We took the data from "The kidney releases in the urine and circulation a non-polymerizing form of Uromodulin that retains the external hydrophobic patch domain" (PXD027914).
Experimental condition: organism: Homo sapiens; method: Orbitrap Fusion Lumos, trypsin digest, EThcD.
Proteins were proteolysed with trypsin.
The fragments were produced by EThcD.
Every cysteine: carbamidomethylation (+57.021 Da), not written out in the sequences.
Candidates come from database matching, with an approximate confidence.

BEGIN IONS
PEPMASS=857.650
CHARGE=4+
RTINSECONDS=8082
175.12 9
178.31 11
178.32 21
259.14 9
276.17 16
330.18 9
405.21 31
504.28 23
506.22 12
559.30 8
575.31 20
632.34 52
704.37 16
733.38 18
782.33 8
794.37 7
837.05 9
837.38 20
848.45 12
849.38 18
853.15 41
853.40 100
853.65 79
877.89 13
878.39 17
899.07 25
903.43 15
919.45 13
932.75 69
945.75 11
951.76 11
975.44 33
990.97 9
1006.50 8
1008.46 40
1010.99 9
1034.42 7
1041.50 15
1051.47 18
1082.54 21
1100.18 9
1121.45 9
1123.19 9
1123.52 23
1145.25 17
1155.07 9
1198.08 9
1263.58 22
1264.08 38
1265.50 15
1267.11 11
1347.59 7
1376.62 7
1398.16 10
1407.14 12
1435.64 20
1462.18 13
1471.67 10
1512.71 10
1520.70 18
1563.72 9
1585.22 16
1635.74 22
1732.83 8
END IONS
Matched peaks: 175.12 = y1 +R, 276.17 = y2 +T, 405.21 = y3 +E, 504.28 = y4 +V, 575.31 = y5 +A, 632.34 = y6 +G, 733.38 = y7 +T, 919.45 = y9 +DA, 559.30 = z5, 903.43 = z9, 1347.59 = z12 +EWE, 1082.54 = z20^2, 1198.08 = z23^2 +SSG, 1462.18 = z27^2, 1512.71 = z28^2 +T, 837.05 = b23^3, 899.07 = b25^3 +DA, 932.75 = b26^3 +T, 951.76 = b27^3 +G, 975.44 = b28^3 +A, 1008.46 = b29^3 +V, 1051.47 = b30^3 +E, 506.22 = c5, 782.33 = c7 +EF, 1034.42 = c9 +DH, 1121.45 = c10 +S, 1265.50 = c12 +SG, 849.38 = c16^2, 877.89 = c17^2 +G, 990.97 = c19^2 +LI, 1041.50 = c20^2 +T, 1263.58 = c23^2 +EWE, 1407.14 = c26^2 +DAT, 1435.64 = c27^2 +G, 1585.22 = c30^2 +AVE, 1635.74 = c31^2 +T, 259.14 = y2-17, 1732.83 = z16+1, 853.15 = p-18^4, 853.40 = p-17^4, 837.38 = b23^3+i, 853.65 = p-17^4+i, 878.39 = c17^2+i, 1264.08 = c23^2+i
First choice: DANSTEFDHSSGHPVVGLITEWEDATGAVETR
ID confidence: 99%
Formula: C146H219N41O55
Intensity explained: 80%
Bond coverage: 18 of 31
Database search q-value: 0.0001
Order not shown by the fragments: D1-S4, E6-F7, D8-H9, S11-G12, H13-V16, E21-E23, D24-A25